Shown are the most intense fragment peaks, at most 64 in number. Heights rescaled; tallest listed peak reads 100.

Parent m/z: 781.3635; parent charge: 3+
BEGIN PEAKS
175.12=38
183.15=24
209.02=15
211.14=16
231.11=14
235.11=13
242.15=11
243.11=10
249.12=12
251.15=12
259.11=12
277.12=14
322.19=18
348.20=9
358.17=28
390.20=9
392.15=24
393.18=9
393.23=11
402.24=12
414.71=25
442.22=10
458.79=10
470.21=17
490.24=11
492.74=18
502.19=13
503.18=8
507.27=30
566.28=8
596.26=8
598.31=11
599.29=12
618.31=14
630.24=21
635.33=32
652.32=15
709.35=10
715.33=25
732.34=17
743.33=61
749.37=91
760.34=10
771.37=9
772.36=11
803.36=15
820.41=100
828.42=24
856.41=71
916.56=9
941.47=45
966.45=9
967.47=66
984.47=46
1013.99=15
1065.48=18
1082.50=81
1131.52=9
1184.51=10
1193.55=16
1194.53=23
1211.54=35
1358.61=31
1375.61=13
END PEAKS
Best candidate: FGQHC[Carbamidomethyl]LIQFEDFANQNAFR
Assignment confidence: 99%
Molecular formula: C105H148N30O30S; Precursor mass error: -0.5 ppm; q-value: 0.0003
Fragment matches: 175.12 (y1) | 242.15 (int IQ) | 243.11 (int NQ) | 249.12 (int FE-CO) | 259.11 (int FE-H2O) | 277.12 (int FE) | 322.19 (y2) | 392.15 (int FED) | 393.23 (y3) | 442.22 (a4) | 470.21 (b4) | 490.24 (y4-NH3) | 492.74 (b8++) | 507.27 (y4) | 566.28 (b9++) | 618.31 (y5-NH3) | 630.24 (b5) | 635.33 (y5) | 715.33 (a6) | 732.34 (y6-NH3) | 743.33 (b6) | 749.37 (y6) | 820.41 (y7) | 828.42 (a7) | 856.41 (b7) | 967.47 (y8) | 984.47 (b8) | 1065.48 (y9-NH3) | 1082.50 (y9) | 1194.53 (y10-NH3) | 1211.54 (y10) | 1358.61 (y11) | 1375.61 (b11)

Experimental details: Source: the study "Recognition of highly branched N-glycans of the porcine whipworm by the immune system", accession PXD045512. The biological source of the sample is Trichuris suis. The digestion used trypsin. The measurements were made on Q Exactive.